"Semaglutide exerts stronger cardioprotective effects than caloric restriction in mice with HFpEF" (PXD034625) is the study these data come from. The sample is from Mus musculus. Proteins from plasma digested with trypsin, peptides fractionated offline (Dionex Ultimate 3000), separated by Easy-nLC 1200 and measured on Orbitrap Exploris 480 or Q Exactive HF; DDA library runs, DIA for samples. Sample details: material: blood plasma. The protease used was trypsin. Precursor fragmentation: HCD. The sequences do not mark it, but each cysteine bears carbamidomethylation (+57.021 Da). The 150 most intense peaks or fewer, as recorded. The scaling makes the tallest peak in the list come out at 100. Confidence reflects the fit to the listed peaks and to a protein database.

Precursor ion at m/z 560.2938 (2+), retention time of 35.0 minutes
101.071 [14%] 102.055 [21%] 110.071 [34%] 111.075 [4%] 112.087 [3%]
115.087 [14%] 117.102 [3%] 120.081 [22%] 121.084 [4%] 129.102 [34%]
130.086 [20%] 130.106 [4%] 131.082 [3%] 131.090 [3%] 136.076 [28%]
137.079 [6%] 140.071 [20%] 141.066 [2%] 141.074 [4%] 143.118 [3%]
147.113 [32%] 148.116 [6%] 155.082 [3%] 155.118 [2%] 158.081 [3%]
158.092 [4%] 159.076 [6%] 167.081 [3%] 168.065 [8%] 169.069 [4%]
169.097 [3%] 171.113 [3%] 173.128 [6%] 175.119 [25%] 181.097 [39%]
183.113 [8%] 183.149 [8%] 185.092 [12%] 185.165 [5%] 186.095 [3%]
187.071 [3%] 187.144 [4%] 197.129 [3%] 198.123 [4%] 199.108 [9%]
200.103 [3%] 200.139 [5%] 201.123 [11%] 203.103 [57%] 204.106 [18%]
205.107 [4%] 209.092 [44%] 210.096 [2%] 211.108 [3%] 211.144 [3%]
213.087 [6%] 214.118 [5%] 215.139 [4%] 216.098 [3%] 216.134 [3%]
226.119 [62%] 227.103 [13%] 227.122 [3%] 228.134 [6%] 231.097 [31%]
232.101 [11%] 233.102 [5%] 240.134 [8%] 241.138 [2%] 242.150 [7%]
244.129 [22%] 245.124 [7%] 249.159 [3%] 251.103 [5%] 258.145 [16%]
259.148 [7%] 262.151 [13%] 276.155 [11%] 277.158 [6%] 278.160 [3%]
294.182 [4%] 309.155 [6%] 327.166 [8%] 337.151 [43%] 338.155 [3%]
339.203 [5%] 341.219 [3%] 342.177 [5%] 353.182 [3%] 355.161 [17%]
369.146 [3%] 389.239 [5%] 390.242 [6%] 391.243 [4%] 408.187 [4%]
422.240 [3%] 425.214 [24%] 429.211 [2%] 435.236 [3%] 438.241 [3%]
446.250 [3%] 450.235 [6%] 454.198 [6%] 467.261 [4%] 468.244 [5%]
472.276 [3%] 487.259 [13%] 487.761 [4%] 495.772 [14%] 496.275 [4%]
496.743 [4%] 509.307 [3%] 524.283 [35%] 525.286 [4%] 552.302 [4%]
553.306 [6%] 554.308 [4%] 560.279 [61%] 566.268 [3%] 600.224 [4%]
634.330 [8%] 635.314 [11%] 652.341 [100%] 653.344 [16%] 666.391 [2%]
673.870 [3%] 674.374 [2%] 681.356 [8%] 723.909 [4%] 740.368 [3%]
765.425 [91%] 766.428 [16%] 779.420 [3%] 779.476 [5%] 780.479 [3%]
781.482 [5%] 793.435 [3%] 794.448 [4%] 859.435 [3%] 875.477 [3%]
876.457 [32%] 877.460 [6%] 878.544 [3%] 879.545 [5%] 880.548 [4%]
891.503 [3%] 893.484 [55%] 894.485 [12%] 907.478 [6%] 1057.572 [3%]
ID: (+27.99)-TPQIQVYSR, moderate, 80% or T(+27.99)PQIQVYSR, very low, 10%
Protein: Beta-2-microglobulin (B2m, P01887) | Observed mass: 1118.573 Da
Explained peaks, taking the likeliest candidate:
175.12  y1
262.15  y2
425.21  y3
524.28  y4
652.34  y5
765.43  y6
893.48  y7
495.77  y8²⁺
227.10  b2
355.16  b3
468.24  b4
158.09  y1-NH3
245.12  y2-NH3
408.19  y3-NH3
634.33  y5-H2O
635.31  y5-NH3
875.48  y7-H2O
876.46  y7-NH3
438.24  y7-H2O²⁺
487.26  y8-NH3²⁺
209.09  b2-H2O
337.15  b3-H2O
450.24  b4-H2O
102.06  a1
199.11  a2
327.17  a3
198.12  PQ-CO internal
200.14  QV-CO internal
226.12  PQ internal
228.13  QV internal
242.15  QI internal
251.10  YS internal
339.20  PQI internal
341.22  IQV internal
467.26  PQIQ internal
101.07  imm(Q)
112.09  imm(R-NH3)
136.08  imm(Y)
137.08  imm(Y) 13C
210.10  b2-H2O 13C
227.12  PQ internal 13C
338.16  b3-H2O 13C
487.76  y8-NH3²⁺ 13C
496.28  y8²⁺ 13C
525.29  y4 13C
653.34  y5 13C
766.43  y6 13C
877.46  y7-NH3 13C
894.49  y7 13C